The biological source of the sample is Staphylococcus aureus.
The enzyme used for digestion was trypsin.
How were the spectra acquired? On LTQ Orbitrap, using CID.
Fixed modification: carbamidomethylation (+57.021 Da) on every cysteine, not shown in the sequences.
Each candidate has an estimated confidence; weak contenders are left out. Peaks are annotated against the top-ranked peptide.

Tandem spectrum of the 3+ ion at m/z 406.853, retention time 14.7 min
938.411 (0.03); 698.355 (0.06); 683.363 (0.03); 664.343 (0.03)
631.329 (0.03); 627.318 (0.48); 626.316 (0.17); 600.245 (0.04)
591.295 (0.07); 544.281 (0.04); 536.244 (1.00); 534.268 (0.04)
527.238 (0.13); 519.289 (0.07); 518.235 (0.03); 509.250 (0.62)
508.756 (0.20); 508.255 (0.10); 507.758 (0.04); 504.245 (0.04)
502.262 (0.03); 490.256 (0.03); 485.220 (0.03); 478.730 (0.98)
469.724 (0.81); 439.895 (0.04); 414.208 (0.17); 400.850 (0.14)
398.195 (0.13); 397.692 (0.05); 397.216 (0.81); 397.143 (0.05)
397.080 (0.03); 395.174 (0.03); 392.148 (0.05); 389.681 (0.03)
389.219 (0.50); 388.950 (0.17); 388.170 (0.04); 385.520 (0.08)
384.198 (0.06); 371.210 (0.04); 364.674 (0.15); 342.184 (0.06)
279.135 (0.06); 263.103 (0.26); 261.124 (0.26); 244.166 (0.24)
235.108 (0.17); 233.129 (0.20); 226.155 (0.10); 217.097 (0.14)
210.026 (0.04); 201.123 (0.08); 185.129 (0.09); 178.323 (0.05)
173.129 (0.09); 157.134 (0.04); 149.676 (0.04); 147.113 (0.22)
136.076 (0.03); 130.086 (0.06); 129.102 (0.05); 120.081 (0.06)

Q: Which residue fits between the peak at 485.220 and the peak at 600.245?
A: Here the gap is 115.025, a match for aspartate (D) with its residue mass of 115.027.

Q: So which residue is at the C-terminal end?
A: It is arginine (R).

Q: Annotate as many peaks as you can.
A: y3+ at 485.22, y4+ at 600.25, y5++ at 364.67, y6++ at 414.21, y7++ at 478.73, y8++ at 536.24, b2+ at 263.10, b3+ at 392.15, y5-CH4SO+ at 664.34, y7-H2O++ at 469.72, y8-CH4SO++ at 504.25, y8-H2O++ at 527.24, a2+ at 235.11, prec-CH4SO+++ at 385.52, prec-H2O+++ at 400.85, Imm-F at 120.08, Imm-Y at 136.08

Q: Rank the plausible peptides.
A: FDEVKDM[+15.9949]YR
Reliability: 0.99
Could also be: none

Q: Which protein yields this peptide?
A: Pyruvate carboxylase (pycA, A0A0H3JRU9), residues 855 to 863.

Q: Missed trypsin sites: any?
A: 1 skipped, after K5.

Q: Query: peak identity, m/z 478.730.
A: That peak, m/z 478.730, is y7++: the last 7 residues (EVKDMYR), charge 2+.

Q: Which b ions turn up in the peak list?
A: b2 and b3.